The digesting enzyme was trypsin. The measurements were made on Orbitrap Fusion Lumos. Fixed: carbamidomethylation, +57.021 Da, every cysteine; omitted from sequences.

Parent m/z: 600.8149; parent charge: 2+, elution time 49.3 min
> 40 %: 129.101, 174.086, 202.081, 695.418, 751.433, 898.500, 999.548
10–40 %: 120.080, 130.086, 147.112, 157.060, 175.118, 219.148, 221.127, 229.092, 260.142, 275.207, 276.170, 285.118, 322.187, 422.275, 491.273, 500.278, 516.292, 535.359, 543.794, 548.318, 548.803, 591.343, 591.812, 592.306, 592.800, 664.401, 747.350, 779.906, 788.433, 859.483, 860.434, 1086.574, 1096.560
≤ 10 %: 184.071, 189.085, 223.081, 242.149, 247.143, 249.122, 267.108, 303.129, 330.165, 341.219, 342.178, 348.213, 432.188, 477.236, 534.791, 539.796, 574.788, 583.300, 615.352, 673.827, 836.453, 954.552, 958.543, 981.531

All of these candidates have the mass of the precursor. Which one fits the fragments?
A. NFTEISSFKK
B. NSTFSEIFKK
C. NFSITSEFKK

Pick B, NSTFSEIFKK. Matches (b and y ions) = 5 for A, 13 for B and 5 for C.

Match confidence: 99%
Assigned peaks: y1 at 147.112 | y2 at 275.207 | y3 at 422.275 | y4 at 535.359 | y5 at 664.401 | y6 at 751.433 | y7 at 898.500 | y8 at 999.548 | y8(2+) at 500.278 | y9 at 1086.574 | y9(2+) at 543.794 | b2 at 202.081 | b3 at 303.129 | y1-H2O at 129.101 | y1-NH3 at 130.086 | y8-H2O at 981.531 | y8-H2O(2+) at 491.273 | y9-H2O(2+) at 534.791 | b2-H2O at 184.071 | b3-H2O at 285.118 | b4-H2O at 432.188 | a2 at 174.086 | p-H2O(2+) at 591.812 | p-NH3(2+) at 592.306 | ST internal at 189.085 | TF-CO internal at 221.127 | TF internal at 249.122 | FK internal at 276.170 | SEI internal at 330.165 | FSEI internal at 477.236 | F immonium at 120.080